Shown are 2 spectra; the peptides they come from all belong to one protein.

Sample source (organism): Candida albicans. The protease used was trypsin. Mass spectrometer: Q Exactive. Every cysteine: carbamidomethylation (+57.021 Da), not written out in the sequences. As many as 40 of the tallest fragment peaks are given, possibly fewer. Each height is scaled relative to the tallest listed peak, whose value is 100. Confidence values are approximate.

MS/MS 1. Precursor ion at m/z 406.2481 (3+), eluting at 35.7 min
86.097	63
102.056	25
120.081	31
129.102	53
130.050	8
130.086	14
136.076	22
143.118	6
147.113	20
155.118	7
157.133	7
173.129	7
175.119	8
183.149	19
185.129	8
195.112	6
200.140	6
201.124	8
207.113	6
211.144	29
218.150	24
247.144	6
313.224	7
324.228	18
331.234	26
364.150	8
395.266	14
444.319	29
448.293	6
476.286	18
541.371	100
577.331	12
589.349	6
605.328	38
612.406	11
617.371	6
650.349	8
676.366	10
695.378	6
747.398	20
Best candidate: KIAYEAPLLAK - 99%
Assignments: 86.097 (imm L/I); 102.056 (imm E); 129.102 (y1-H2O); 130.086 (y1-NH3); 136.076 (imm Y); 147.113 (y1); 157.133 (int. IA-CO); 183.149 (int. PL-CO); 185.129 (int. IA); 200.140 (y2-H2O); 201.124 (y2-NH3); 211.144 (int. PL); 218.150 (y2); 313.224 (b3); 324.228 (int. PLL); 331.234 (y3); 364.150 (int. AYE); 395.266 (int. APLL); 444.319 (y4); 448.293 (a4); 476.286 (b4); 541.371 (y5); 577.331 (a5); 605.328 (b5); 612.406 (y6); 676.366 (b6)

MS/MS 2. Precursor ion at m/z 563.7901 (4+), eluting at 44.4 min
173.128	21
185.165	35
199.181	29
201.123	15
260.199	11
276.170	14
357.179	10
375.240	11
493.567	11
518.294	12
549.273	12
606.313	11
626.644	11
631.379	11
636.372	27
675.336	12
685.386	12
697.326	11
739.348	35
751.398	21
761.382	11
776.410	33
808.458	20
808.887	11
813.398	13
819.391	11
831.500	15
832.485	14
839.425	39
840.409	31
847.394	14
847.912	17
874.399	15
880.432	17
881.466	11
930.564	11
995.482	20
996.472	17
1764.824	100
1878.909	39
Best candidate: FKVLAGDKFNHDEDTFQLK - 99%
Assignments: 260.199 (y2); 276.170 (b2); 357.179 (int. LAGD); 375.240 (b3); 518.294 (y4-NH3); 626.644 (y16+++); 636.372 (y5); 697.326 (y11++); 751.398 (y6); 761.382 (y12++); 808.887 (b14++); 847.394 (y14++); 874.399 (y15-NH3++); 880.432 (y7); 995.482 (y8); 1764.824 (y15)

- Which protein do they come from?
  Small ribosomal subunit protein mS35 (CAALFM_C103280WA, Q5AI30).

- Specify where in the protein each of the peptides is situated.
  KIAYEAPLLAK (135-145), FKVLAGDKFNHDEDTFQLK (199-217).

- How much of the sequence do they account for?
  Coverage by residue: 30 of 310 (10%).